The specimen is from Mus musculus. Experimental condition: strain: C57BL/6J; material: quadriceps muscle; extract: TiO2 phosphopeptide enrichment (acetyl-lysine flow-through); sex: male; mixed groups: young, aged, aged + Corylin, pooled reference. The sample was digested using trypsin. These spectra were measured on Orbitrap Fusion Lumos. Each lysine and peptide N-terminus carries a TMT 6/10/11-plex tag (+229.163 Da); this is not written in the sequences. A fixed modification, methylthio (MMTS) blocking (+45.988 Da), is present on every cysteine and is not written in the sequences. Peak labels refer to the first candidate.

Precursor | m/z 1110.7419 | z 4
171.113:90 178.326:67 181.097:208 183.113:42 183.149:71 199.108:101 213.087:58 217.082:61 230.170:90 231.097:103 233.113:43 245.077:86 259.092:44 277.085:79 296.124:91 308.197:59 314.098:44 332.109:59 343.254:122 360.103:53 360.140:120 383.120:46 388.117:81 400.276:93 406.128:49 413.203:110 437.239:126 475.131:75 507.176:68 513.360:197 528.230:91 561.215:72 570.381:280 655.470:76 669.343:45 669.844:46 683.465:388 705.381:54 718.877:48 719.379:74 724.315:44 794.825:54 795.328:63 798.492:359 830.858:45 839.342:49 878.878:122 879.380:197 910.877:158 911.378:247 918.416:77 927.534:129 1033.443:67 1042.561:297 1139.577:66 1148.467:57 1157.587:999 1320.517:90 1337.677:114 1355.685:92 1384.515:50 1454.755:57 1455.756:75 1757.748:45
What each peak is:
233.113: y2
1384.515: y12
910.877: y16++
343.254: b1
400.276: b2
513.360: b3
570.381: b4
683.465: b5
798.492: b6
927.534: b7
1042.561: b8
1157.587: b9
1355.685: b11
1454.755: b12
918.416: y8-CH4SO
1033.443: y9-CH4SO
1148.467: y10-CH4SO
1320.517: y12-CH4SO
878.878: y16-CH4SO++
1139.577: b9-H2O
1337.677: b11-H2O
655.470: a5
171.113: internal-GL
181.097: internal-PT-H2O
199.108: internal-PT
213.087: internal-DP
217.082: internal-DT
231.097: internal-TE
245.077: internal-DE
259.092: internal-EE
277.085: internal-EM[Oxidation]
308.197: internal-PPL
314.098: internal-DDT-H2O
332.109: internal-DDT
360.103: internal-DED
360.140: internal-TEE
388.117: internal-EEM[Oxidation]-H2O
406.128: internal-EEM[Oxidation]
413.203: internal-DPTV
437.239: internal-PPLE
475.131: internal-DEDD
507.176: internal-TEEM[Oxidation]
528.230: internal-PTVDD
230.170: intact tag
879.380: y16-CH4SO++ isotope
911.378: y16++ isotope
1455.756: b12 isotope
Candidate: LGLGIDEDDPTVDDTSAAVTEEM[Oxidation]PPLEGDDDTSRM[Oxidation]EEVD
Estimated probability: 90%
Elemental formula: C178[13C]4H288N43[15N]O80S2
Theoretical neutral mass: 4438.9366 Da
Bond coverage: 14 of 38
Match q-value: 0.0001
Protein: Heat shock protein HSP 90-alpha (Hsp90aa1, P07901)
Location: 695-733
Species: Mus musculus
Measured neutral mass: 4438.938 Da
Residues the ladder does not order: P10-T11, D13-M23, P24-E27, G28-E37, V38-D39